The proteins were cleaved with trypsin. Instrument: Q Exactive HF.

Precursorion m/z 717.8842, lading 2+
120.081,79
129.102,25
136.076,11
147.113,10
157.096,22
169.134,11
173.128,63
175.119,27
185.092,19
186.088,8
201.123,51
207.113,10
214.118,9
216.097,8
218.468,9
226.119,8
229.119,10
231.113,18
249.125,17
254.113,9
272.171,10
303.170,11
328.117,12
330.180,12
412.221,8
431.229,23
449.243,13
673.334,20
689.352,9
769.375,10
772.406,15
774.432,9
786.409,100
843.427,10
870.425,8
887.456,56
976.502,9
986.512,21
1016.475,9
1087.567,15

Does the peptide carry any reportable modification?
No reportable modification.

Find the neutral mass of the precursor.
1433.754 Da, the result of (m/z minus 1.00728) times 2.

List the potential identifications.
#1 SLFTVTPGSEQIR: 0.99

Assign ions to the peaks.
120.081 F immonium
173.128 a2
175.119 y1
201.123 b2
231.113 int. FT-H2O
249.125 int. FT
330.180 b3-H2O
431.229 b4-H2O
449.243 b4
689.352 y6
769.375 y7-NH3
786.409 y7
870.425 y8-NH3
887.456 y8
986.512 y9
1087.567 y10

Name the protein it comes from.
Aconitate hydratase, mitochondrial (acoA, Q4WLN1, Aspergillus fumigatus), residues 417 to 429; it is shared, with other genes numbering 8.

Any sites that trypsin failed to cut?
Missed sites: 0.

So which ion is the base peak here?
What appears at m/z 786.409 is y7, namely the last 7 residues (PGSEQIR), charge 1+.